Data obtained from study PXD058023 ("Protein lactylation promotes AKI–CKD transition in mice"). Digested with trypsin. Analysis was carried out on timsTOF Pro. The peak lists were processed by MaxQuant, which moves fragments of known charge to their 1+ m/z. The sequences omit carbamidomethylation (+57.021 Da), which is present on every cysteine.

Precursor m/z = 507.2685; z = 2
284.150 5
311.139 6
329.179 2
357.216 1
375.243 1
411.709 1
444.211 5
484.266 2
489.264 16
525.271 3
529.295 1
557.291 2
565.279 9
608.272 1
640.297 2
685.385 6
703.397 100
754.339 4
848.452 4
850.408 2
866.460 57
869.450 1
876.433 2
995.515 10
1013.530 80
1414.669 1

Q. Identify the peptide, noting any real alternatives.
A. FYK(+86.04)DNIK
Est. probability: 90%

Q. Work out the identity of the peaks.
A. 489.264: y4 | 703.397: y5 +K(+86.04) | 866.460: y6 +Y | 311.139: b2 +FY | 525.271: b3 +K(+86.04) | 640.297: b4 +D | 754.339: b5 +N | 357.216: y3-NH3 | 685.385: y5-H2O | 848.452: y6-H2O | 1013.530: precursor | 444.211: internal K(+86.04)DN | 557.291: internal K(+86.04)DNI